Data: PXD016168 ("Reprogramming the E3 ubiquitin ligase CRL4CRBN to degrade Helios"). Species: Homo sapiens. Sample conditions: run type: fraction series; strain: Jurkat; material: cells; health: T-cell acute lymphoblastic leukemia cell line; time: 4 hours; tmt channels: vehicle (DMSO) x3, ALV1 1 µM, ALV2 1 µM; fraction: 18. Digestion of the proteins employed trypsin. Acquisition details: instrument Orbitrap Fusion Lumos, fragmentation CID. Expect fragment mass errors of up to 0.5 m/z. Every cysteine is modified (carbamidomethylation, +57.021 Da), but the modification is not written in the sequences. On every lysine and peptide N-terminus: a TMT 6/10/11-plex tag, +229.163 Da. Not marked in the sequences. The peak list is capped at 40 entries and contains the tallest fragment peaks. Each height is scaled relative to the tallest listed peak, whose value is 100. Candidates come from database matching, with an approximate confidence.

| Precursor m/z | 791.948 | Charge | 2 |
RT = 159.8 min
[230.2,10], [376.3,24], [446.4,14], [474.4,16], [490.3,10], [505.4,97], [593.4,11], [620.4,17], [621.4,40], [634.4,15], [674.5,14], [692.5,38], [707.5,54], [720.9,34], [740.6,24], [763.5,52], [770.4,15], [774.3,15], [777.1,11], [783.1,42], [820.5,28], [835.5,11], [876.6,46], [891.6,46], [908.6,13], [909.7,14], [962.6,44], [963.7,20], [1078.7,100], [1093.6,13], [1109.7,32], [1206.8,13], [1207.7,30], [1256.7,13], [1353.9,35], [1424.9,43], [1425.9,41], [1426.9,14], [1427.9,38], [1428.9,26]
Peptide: PFFAAISDEK
ID confidence: 0.99
Next best: none
Modifications: only the fixed ones
Formula: C69[13C]8H117N13[15N]2O20
Share of listed intensity explained: 66%
Backbone bonds with an ion: 9 of 9
Protein match: HEAT repeat-containing protein 1 (HEATR1, Q9H583)
Stretches of unproven order: none
Ion assignments: {"y1": 376.3, "a2": 446.4, "b2": 474.4, "y2": 505.4, "a3": 593.4, "y3": 620.4, "b3": 621.4, "b4-H2O": 674.5, "b4": 692.5, "y4": 707.5, "b5": 763.5, "precursor-H2O^2": 783.1, "y5": 820.5, "b6": 876.6, "y6": 891.6, "y7": 962.6, "b7": 963.7, "b8": 1078.7, "y8": 1109.7, "b9": 1207.7, "y9": 1256.7}